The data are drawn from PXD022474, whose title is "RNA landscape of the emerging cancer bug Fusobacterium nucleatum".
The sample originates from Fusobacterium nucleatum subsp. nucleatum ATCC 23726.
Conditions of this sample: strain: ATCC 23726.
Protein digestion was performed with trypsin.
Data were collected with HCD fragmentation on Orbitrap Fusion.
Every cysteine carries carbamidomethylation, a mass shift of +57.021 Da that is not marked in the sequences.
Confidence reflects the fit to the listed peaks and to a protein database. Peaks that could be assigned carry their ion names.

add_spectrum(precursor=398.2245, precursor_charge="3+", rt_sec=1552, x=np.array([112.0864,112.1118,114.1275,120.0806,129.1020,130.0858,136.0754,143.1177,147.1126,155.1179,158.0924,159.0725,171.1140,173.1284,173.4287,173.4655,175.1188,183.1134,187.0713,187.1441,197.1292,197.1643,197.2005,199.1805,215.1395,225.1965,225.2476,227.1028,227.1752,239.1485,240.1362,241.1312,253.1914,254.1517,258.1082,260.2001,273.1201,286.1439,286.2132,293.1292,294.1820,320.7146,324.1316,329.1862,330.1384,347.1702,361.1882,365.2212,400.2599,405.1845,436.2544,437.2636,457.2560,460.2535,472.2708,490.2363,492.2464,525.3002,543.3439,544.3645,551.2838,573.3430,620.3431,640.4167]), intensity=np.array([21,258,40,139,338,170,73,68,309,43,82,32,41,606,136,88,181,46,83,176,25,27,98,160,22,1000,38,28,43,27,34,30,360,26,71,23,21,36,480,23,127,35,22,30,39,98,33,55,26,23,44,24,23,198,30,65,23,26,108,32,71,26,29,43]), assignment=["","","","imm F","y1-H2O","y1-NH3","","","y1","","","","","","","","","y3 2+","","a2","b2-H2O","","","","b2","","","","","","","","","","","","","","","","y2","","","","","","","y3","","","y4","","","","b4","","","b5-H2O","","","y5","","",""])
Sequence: TLKEAVDAAFK
Posterior probability: 0.99
Molecular formula: C54H89N13O17
Calculated monoisotopic mass: 1191.6499 Da
Matched intensity: 23%
From protein: Tryptophan synthase beta chain (trpB, Q8RGH8)
Organism: Fusobacterium nucleatum
Neutral mass: 1191.652 Da
Stretches of unproven order: T1-L2, K3-E4, A5-V6